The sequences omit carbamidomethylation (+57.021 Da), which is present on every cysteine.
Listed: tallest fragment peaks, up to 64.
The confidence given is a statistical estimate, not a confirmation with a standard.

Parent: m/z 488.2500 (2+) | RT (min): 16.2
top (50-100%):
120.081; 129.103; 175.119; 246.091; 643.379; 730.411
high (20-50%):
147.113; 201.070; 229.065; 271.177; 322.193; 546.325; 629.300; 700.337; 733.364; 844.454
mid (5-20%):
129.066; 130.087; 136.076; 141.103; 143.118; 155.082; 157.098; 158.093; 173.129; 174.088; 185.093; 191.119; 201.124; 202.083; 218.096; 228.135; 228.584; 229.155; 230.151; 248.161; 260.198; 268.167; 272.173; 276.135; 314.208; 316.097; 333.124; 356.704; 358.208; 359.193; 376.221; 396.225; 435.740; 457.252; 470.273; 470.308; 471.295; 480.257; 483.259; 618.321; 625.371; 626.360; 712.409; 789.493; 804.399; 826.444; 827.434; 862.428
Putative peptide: MNSPGLQTK (confidence 0.99)
Mods: none
Molecular formula: C40H70N12O14S
Calculated mass: 974.4855 Da
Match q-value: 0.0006
From protein: Citron Rho-interacting kinase (CIT, O14578)
Organism: Homo sapiens
Measured neutral mass: 974.485 Da
Stretches of unproven order: G5-L6
Annotation:
* 129.10 = y1-H2O
* 130.09 = y1-NH3
* 147.11 = y1
* 155.08 = int PG
* 157.10 = int SP-CO
* 174.09 = int NS-CO
* 185.09 = int SP
* 202.08 = int NS
* 218.10 = a2
* 229.07 = b2-NH3
* 230.15 = y2-H2O
* 246.09 = b2
* 248.16 = y2
* 268.17 = int PGL
* 316.10 = b3-NH3
* 322.19 = y6^2+
* 333.12 = b3
* 356.70 = y7-H2O^2+
* 358.21 = y3-H2O
* 359.19 = y3-NH3
* 376.22 = y3
* 396.23 = int PGLQ
* 471.30 = y4-H2O
* 546.33 = y5
* 625.37 = y6-H2O
* 643.38 = y6
* 730.41 = y7
* 826.44 = y8-H2O
* 827.43 = y8-NH3
* 844.45 = y8

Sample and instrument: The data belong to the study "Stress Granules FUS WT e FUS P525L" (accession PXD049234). The sample under study is from Homo sapiens. Sample conditions: material: stress granule immunoprecipitate; genotype: FUS wild type; treatment: anti-GFP pull-down (GFP-G3BP1); stress: sodium arsenite 0.5 mM. Cleavage enzyme: trypsin. Data were collected with HCD fragmentation on Orbitrap Exploris 480.